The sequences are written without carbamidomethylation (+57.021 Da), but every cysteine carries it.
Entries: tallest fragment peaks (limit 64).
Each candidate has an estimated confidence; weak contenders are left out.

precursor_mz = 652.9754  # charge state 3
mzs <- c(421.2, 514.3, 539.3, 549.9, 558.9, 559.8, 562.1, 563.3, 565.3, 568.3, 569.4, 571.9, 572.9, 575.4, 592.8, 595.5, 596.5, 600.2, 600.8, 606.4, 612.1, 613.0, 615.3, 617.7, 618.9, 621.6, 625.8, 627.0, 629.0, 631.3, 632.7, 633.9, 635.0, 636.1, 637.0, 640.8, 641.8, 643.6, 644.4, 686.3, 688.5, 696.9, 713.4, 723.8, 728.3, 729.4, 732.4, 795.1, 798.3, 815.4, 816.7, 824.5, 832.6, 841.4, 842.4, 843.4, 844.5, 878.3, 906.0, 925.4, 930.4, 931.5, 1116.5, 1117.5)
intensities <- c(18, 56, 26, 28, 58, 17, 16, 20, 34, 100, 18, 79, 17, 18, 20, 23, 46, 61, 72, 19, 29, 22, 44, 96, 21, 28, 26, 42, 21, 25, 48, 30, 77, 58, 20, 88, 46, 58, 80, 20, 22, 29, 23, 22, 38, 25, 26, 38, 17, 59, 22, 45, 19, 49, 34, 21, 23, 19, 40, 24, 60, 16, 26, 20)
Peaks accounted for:
y5 565.3
y6 728.3
y7 815.4
y8 930.4
y9 1116.5
y9^2 558.9
b6 713.4
b7 841.4
b8^2 514.3
b9^2 571.9
b11^2 696.9
b12^2 732.4
b14^2 832.6
b15^2 906.0
b10-18^2 606.4
b7^2 or b4 421.2
b10^2 or y15^3 615.3
b7 13C 842.4
y8 13C 931.5
y9 13C 1117.5
Top hit: LHLGEYQWDSYAEAFK
How sure: almost certain, 99%
Molecular formula: C92H125N21O27; Monoisotopic mass: 1955.9054 Da; Share of listed intensity explained: 32%; Bonds covered: 9 of 15; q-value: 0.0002; Residues the ladder does not order: L1-Y6, E13-A14

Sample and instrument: enzyme=trypsin. The peptide ions were fragmented by CID. Fragments were measured at unit resolution, so match them within 0.5 m/z.